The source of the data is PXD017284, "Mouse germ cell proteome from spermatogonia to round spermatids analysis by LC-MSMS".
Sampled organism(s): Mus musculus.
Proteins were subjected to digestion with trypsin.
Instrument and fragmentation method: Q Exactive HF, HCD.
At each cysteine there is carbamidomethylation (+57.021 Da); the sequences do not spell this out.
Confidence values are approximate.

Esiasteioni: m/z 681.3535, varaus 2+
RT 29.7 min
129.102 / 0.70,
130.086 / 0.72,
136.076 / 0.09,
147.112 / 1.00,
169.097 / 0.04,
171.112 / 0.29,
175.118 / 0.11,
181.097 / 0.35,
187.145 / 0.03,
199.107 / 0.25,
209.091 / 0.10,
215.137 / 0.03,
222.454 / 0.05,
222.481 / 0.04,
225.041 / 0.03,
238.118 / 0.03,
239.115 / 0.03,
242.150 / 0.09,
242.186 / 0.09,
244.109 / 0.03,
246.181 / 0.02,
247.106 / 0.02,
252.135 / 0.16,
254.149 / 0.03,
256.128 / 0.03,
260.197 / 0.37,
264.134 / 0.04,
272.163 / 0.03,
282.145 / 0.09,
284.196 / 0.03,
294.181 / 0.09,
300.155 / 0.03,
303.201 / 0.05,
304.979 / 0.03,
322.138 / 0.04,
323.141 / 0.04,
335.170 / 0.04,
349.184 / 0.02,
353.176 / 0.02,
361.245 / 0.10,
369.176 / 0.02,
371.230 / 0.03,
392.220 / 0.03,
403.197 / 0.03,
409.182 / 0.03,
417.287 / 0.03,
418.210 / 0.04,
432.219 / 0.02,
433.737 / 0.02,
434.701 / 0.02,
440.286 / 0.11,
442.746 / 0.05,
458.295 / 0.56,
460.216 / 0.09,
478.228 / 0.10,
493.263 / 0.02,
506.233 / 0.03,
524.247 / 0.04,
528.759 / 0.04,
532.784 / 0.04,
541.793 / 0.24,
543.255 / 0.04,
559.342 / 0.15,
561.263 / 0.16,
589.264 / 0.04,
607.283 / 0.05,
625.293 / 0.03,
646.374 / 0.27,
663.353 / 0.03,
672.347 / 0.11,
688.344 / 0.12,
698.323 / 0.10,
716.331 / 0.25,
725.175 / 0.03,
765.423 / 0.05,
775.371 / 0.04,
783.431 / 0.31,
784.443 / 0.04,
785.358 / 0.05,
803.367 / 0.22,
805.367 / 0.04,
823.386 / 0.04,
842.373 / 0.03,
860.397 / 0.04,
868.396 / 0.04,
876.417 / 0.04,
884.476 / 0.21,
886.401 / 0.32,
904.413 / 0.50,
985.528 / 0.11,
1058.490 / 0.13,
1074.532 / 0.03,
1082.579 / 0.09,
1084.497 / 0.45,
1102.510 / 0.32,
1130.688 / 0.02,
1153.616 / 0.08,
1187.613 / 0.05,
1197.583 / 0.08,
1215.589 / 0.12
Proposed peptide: [-17.0265]-QPAPTTHSTPTIK
Chance of being right: 0.99
Alternative assignments: nothing close
Modifications: cyclisation to pyroglutamate on the N-terminus | Theoretical neutral mass: 1360.6987 Da | Precursor error: -4.6 ppm | Explained intensity: 82% | Backbone bonds with an ion: 11 of 12 | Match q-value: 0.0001 | Neutral mass: 1360.692 Da
Peaks accounted for:
- 129.102: y1-H2O
- 130.086: y1-NH3
- 147.112: y1
- 169.097: int(PA)
- 171.112: int(PT-CO)
- 181.097: a2
- 187.145: int(TI-CO)
- 199.107: int(PT)
- 209.091: b2
- 215.137: int(TI)
- 239.115: int(TH)
- 242.186: y2-H2O
- 252.135: a3
- 260.197: y2
- 282.145: int(PTT-H2O)
- 300.155: int(PTT)
- 361.245: y3
- 392.220: y7^2
- 433.737: y8-H2O^2
- 440.286: y4-H2O
- 442.746: y8^2
- 458.295: y4
- 460.216: b5-H2O
- 478.228: b5
- 493.263: y9^2
- 524.247: int(PTTHS)
- 532.784: y10-H2O^2
- 541.793: y10^2
- 559.342: y5
- 561.263: b6-H2O
- 625.293: int(PTTHST)
- 646.374: y6
- 672.347: p-H2O^2
- 698.323: b7-H2O
- 716.331: b7
- 765.423: y7-H2O
- 775.371: a8
- 783.431: y7
- 785.358: b8-H2O
- 803.367: b8
- 876.417: a9
- 884.476: y8
- 886.401: b9-H2O
- 904.413: b9
- 985.528: y9
- 1082.579: y10
- 1084.497: b11-H2O
- 1102.510: b11
- 1153.616: y11
- 1197.583: b12-H2O
- 1215.589: b12